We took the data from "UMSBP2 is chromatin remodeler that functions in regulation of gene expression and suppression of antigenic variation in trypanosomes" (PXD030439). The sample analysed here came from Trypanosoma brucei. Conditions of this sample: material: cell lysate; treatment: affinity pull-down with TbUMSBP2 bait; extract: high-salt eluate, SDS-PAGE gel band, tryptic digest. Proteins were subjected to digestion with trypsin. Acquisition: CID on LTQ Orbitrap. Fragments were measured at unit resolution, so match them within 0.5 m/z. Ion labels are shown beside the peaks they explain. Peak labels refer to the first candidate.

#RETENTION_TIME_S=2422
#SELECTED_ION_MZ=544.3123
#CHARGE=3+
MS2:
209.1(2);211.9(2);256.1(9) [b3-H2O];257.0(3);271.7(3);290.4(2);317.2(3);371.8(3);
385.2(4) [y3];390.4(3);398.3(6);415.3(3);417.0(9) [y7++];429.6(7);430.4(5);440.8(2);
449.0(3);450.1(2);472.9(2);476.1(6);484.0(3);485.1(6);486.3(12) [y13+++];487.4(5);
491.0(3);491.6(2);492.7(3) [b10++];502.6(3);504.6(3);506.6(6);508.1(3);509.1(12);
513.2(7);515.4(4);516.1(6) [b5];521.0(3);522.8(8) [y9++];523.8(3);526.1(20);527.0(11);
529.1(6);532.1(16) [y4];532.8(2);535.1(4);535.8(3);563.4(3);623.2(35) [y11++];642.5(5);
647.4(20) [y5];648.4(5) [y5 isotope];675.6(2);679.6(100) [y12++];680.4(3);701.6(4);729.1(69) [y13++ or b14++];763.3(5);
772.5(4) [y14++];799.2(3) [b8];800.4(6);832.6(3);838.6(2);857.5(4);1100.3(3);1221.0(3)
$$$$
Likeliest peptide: SSVLEAIVGKDFLPR - 99%
Formula: C74H123N19O22 | Calculated monoisotopic mass: 1629.9090 Da | Precursor error: +3.7 ppm | Backbone bonds with an ion: 10 of 14 | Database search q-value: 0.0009